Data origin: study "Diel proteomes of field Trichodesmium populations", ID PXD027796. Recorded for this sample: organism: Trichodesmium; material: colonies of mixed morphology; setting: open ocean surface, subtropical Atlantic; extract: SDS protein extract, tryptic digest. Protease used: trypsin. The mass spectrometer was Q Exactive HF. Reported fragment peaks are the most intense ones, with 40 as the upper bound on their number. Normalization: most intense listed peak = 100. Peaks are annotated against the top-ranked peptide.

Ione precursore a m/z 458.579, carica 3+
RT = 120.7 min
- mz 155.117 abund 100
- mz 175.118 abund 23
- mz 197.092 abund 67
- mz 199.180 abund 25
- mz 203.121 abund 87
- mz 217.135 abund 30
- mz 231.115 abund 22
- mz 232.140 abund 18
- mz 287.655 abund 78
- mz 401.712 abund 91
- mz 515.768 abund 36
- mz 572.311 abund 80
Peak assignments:
175.12,y(1)
232.14,y(2)
287.66,y(5) 2+
401.71,y(7) 2+
515.77,y(9) 2+
231.12,b(2)
572.31,b(5)
203.12,a(2)
Best hit: VMIIDLDADRGR (prob. 0.99)
Formula: C57H100N18O19S | Calculated monoisotopic mass: 1372.7133 Da | Bond coverage: 6 of 11 | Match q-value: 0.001 | Neutral mass: 1372.715 Da | Stretches of unproven order: V1-M2, I4-D5, L6-D7, A8-R10